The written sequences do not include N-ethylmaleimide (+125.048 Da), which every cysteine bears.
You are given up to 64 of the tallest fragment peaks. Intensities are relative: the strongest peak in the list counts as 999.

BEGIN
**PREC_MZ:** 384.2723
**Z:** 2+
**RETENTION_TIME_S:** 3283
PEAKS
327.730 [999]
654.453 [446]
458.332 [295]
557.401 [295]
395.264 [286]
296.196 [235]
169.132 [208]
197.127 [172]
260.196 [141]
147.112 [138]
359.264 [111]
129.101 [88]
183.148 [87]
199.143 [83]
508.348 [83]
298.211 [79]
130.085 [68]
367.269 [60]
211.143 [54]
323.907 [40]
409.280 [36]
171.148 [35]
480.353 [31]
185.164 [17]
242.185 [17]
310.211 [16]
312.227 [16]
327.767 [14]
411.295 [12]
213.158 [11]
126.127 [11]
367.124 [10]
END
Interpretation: LPVVVIK
Chance of being right: 99%
Mods: none
Calculated mass: 766.5317 Da
Mass error: -2.1 ppm
Bond coverage: 6 of 6
Order not fixed by the main ion series: none
Assignments:
mz,ion
147.112,y1 +K
260.196,y2 +I
359.264,y3 +V
458.332,y4 +V
557.401,y5 +V
654.453,y6 +P
327.730,y6²⁺
211.143,b2 +LP
310.211,b3 +V
409.280,b4 +V
508.348,b5 +V
129.101,y1-H2O
130.085,y1-NH3
242.185,y2-H2O
183.148,a2
480.353,a5
169.132,int(PV-CO)
171.148,int(VV-CO)
185.164,int(VI-CO)
197.127,int(PV)
199.143,int(VV)
213.158,int(VI)
296.196,int(PVV)
298.211,int(VVV)
312.227,int(VVI)
395.264,int(PVVV)
411.295,int(VVVI)

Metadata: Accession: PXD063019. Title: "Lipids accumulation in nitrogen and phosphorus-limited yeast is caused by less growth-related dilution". Species listed for the study: Yarrowia lipolytica and Rhodotorula toruloides. Conditions of this sample: strain: IFO0880; material: cells; method: label-free data-dependent acquisition, Orbitrap Fusion Lumos. Digestion: trypsin. Dissociation method: HCD.